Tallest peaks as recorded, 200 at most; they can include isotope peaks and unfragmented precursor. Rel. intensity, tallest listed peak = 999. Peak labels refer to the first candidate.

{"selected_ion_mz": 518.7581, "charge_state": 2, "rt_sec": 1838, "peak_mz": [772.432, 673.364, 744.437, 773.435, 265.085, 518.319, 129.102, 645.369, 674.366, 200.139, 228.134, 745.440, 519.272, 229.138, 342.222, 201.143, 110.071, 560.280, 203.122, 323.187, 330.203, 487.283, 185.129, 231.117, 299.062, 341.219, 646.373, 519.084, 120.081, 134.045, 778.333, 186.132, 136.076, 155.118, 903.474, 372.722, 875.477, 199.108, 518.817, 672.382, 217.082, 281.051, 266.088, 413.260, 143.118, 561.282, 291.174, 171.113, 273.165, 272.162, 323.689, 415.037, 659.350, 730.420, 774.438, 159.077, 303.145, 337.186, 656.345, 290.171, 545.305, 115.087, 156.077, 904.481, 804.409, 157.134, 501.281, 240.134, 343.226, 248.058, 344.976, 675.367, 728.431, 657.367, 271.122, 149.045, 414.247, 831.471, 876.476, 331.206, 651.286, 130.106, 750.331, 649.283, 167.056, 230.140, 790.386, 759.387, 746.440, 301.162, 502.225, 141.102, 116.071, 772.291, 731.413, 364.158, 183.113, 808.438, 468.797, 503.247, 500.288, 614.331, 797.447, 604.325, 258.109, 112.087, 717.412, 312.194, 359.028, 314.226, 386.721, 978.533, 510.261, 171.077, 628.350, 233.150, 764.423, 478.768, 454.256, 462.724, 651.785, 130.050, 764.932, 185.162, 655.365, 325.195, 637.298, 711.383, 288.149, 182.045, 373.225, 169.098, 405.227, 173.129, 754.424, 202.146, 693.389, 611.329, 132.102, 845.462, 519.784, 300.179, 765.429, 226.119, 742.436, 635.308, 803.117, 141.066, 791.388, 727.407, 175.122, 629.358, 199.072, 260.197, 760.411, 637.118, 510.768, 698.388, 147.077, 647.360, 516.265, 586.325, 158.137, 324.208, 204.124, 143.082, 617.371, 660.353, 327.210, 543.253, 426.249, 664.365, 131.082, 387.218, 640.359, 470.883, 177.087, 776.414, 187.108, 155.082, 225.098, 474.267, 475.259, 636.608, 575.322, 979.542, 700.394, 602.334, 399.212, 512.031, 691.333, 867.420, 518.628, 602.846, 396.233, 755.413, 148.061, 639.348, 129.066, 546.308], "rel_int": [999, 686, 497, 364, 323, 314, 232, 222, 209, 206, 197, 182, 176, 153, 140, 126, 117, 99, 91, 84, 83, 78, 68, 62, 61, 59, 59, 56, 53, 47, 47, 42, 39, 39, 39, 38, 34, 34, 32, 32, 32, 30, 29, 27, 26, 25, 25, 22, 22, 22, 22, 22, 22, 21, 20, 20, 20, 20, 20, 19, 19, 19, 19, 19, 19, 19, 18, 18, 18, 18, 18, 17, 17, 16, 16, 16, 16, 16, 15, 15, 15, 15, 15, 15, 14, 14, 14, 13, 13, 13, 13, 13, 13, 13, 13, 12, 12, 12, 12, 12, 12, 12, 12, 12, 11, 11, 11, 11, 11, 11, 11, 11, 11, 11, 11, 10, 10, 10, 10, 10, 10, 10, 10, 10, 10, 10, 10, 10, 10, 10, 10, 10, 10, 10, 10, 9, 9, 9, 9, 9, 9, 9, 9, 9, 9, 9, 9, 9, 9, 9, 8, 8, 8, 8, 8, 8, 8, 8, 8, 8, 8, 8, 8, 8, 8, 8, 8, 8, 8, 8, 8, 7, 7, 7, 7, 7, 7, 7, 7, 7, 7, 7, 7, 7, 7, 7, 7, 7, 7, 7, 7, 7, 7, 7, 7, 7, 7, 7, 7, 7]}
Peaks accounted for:
- y1 +D, 134.05
- y2 +M, 265.09
- y3 +V, 364.16
- y6 +TGI, 635.31
- b3 +SGR, 301.16
- b6 +TTG, 560.28
- b7 +I, 673.36
- b7^2, 337.19
- b8 +V, 772.43
- b8^2, 386.72
- b9 +M, 903.47
- b6-NH3, 543.25
- b8-H2O, 754.42
- b8-NH3, 755.41
- a3, 273.17
- a7, 645.37
- a8, 744.44
- a9, 875.48
- int. TGI, 272.16
- R-NH3 immonium, 112.09
- y2 isotope, 266.09
- b6 isotope, 561.28
- a7 isotope, 646.37
- b7 isotope, 674.37
- b7 2nd isotope, 675.37
- a8 isotope, 745.44
- a8 2nd isotope, 746.44
- b8 isotope, 773.44
- b8 2nd isotope, 774.44
- a9 isotope, 876.48
- b9 isotope, 904.48
Possible peptides:
- SGRTTGIVMD (very strong)
PTMs: none; Matched intensity: 48%; Cleavages seen: 6 of 9; Precursor neutral mass: 1035.502 Da; Order not fixed by the main ion series: S1-R3, T5-G6

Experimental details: Species in the dataset: Escherichia coli and Homo sapiens. Sample details: strain: A549; material: cells. Measurement was carried out with no protease digestion. Tandem mass spectra were obtained on Orbitrap Exploris 480 by means of HCD fragmentation.